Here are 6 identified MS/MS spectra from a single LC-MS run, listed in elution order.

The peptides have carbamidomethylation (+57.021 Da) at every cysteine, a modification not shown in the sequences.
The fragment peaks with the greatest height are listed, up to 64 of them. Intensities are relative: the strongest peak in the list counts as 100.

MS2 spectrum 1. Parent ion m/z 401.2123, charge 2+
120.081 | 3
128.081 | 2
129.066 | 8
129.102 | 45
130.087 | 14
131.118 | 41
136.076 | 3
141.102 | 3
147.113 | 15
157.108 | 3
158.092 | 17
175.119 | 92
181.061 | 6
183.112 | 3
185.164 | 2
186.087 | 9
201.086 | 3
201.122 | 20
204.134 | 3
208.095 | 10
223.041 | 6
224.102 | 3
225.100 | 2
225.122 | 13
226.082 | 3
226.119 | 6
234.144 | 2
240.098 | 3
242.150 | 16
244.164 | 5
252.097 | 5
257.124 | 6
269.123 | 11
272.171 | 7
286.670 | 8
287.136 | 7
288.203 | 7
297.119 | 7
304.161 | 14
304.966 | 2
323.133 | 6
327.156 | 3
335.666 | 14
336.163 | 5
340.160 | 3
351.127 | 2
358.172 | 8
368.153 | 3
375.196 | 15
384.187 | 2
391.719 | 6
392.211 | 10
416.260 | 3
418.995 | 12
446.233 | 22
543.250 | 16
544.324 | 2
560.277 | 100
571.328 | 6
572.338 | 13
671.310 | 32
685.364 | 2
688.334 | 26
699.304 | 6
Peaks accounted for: y1 +R (175.119), y2 +E (304.161), y3 +A (375.196), y4 +A (446.233), y5 +N (560.277), y6 +Q (688.334), b2 +LQ (242.150), y1-18 (157.108), y1-17 (158.092), y2-17 (287.136), y3-17 (358.172), y5-17 (543.250), y6-17 (671.310), y6-18^2+ (335.666), y6-17^2+ (336.163), b2-17 (225.122), p-18^2+ (392.211), internal NA (186.087), internal AE (201.086), internal NAA (257.124)
Proposed sequence: LQNAAER
Match confidence: 0.99
Modified residues: none
Precursor mass error: -5.0 ppm
Protein: Cytoplasmic dynein 2 heavy chain 1 (Dync2h1, Q45VK7)
Precursor neutral mass: 800.410 Da

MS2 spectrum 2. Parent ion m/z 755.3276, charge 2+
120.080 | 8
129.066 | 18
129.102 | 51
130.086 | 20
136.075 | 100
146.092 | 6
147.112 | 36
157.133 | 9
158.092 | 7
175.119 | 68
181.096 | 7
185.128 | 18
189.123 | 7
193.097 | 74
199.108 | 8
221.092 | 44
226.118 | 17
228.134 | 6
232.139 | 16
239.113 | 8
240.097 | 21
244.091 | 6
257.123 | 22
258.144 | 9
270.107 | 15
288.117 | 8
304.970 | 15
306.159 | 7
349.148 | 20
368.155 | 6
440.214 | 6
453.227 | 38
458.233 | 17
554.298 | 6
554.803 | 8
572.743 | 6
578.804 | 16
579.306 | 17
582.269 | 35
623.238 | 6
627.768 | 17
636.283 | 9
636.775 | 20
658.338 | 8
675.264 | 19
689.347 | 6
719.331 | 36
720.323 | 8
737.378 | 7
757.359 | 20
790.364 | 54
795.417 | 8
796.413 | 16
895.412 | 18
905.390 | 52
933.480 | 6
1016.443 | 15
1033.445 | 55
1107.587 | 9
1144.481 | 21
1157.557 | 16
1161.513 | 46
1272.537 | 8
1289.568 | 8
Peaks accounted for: y1 +R (175.119), y2 +M (306.159), y3 +F (453.227), y4 +E (582.269), y5 +H (719.331), y6 +A (790.364), y7 +D (905.390), y8 +Q (1033.445), y9 +Q (1161.513), y10 +Q (1289.568), b2 +GY (221.092), b3 +Q (349.148), y1-17 (158.092), y9-17 (1144.481), y9-17^2+ (572.743), y10-17 (1272.537), y10-18^2+ (636.283), y10-17^2+ (636.775), a2 (193.097), internal QD (244.091), internal QQ (257.123), immonium F (120.080), immonium Y (136.075)
Proposed sequence: GYQQQDAHEFMR
Match confidence: 0.99
Modified residues: none
Precursor mass error: -4.0 ppm
Protein: Ubiquitin carboxyl-terminal hydrolase 3 (Usp3, Q91W36)
Precursor neutral mass: 1508.641 Da

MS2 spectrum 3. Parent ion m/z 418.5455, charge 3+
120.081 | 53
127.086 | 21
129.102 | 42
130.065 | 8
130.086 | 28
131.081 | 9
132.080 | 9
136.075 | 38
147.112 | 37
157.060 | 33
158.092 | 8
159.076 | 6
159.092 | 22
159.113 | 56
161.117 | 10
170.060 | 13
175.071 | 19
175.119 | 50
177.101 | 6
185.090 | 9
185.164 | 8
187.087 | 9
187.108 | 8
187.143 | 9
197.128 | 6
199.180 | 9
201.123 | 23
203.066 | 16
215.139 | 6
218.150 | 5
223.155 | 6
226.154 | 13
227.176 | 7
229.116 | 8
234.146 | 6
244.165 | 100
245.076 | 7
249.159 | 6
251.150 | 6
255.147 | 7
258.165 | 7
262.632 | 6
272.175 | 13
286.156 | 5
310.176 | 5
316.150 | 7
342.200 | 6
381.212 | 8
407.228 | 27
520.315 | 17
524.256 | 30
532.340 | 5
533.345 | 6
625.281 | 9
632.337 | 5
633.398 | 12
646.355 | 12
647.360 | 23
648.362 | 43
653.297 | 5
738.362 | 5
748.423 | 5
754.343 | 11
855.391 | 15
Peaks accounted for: y1 +R (175.119), y4 +PHD (524.256), y4^2+ (262.632), y5 +E (653.297), y6 +T (754.343), y7 +T (855.391), b2 +VW (286.156), y1-17 (158.092), immonium W (159.092)
Proposed sequence: VWITTEPHDR
Match confidence: 0.98
Modified residues: none
Precursor mass error: -4.3 ppm
Protein: Dynein axonemal heavy chain 8 (Dnah8, Q91XQ0)
Precursor neutral mass: 1252.615 Da

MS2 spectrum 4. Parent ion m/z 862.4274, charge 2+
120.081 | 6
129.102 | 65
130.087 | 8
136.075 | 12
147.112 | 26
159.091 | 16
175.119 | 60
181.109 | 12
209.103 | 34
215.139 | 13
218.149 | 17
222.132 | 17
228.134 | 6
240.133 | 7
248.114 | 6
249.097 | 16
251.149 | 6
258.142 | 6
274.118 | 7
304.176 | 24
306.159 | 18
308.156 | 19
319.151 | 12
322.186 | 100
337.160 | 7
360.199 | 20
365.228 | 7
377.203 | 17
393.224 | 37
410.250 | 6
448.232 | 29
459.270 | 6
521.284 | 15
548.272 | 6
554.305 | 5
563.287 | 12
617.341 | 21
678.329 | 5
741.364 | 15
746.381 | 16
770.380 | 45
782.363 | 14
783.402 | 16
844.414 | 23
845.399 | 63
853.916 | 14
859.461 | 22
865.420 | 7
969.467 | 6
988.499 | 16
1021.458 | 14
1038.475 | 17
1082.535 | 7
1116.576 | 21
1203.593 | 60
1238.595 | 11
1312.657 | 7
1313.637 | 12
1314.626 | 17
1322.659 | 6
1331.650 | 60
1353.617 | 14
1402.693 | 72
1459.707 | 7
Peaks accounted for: y1 +K (147.112), y2 +A (218.149), y5 +SNE (548.272), y7 +SF (782.363), y9 +QQ (1038.475), y11 +SI (1238.595), y12 +D (1353.617), y13^2+ +K (741.364), y1-18 (129.102), y1-17 (130.087), y9-17 (1021.458), a2 (215.139), p-17^2+ (853.916), immonium F (120.081)
Proposed sequence: LEKDSIQQSFSNEAK
Match confidence: 0.90
Modified residues: none
Precursor mass error: -1.3 ppm
Protein: Serologically defined colon cancer antigen 8 homolog (Sdccag8, Q80UF4)
Precursor neutral mass: 1722.840 Da

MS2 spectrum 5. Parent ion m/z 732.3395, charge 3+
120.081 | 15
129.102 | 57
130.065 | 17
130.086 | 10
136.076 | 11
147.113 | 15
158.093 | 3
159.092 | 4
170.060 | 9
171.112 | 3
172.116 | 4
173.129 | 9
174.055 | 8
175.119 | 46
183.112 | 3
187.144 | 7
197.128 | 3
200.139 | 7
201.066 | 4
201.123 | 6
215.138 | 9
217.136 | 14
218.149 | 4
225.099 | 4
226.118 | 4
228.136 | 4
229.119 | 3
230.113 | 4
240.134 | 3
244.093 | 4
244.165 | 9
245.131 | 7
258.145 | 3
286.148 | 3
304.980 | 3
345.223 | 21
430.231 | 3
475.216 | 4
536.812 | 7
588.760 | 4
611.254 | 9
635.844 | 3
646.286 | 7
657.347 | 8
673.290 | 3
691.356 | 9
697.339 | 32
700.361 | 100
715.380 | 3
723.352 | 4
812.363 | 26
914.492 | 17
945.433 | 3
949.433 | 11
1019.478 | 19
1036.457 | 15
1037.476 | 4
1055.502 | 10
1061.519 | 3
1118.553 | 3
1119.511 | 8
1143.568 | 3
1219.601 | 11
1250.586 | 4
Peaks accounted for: y1 +R (175.119), y6 (697.339), y7 +D (812.363), y8 +H (949.433), y8^2+ (475.216), y9 +S (1036.457), y11 +TL (1250.586), b2 +KA (200.139), b9 (945.433), y1-17 (158.093), b2-17 (183.112), internal QTLS (430.231), immonium F (120.081)
Proposed sequence: KAEESNSAQTLSHDGGFFNR
Match confidence: 0.90
Modified residues: none
Precursor mass error: -3.3 ppm
Protein: G kinase-anchoring protein 1 (Gkap1, Q9JMB0)
Precursor neutral mass: 2193.997 Da

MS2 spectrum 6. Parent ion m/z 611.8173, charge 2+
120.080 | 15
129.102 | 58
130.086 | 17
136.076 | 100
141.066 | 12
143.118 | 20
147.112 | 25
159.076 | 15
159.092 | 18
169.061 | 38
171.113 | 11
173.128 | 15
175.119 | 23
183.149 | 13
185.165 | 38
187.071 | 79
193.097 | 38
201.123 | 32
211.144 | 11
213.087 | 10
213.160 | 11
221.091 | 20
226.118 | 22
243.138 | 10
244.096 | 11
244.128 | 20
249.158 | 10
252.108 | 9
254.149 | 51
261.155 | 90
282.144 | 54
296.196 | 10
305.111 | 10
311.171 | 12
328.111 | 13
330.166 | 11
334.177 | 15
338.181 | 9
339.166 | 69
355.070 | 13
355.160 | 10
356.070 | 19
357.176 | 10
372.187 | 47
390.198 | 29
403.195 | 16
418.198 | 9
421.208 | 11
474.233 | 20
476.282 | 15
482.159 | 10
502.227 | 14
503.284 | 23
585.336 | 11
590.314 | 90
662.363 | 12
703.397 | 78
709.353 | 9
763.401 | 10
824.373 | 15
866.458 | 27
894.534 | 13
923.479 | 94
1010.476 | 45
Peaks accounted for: y1 +K (147.112), y2 +N (261.155), y3 +E (390.198), y4 +L (503.284), y5 +S (590.314), y6 +L (703.397), y7 +Y (866.458), y8 +G (923.479), b2 +EG (187.071), b4 +IG (357.176), y1-18 (129.102), y1-17 (130.086), y2-17 (244.128), y3-18 (372.187), b2-18 (169.061), b3-18 (282.144), b4-18 (339.166), b5-18 (502.227), a2 (159.076), internal GI-28 (143.118), internal GI (171.113), internal LS-28 (173.128), internal GY-28 (193.097), internal LS (201.123), internal GY (221.091), internal SLE (330.166), internal IGY (334.177), internal GYLS (421.208), immonium Y (136.076)
Proposed sequence: EGIGYLSLENK
Match confidence: 0.99
Modified residues: none
Precursor mass error: -3.3 ppm
Protein: Centrosomal protein of 72 kDa (Cep72, Q9D3R3)
Precursor neutral mass: 1221.620 Da

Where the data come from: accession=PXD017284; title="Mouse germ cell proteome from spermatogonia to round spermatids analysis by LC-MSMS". Organism of origin: Mus musculus. Sample conditions: material: male germ cells; time: round spermatids; fraction: fraction 1. Digestion of the proteins employed trypsin. Instrument = Q Exactive HF; fragmentation = HCD.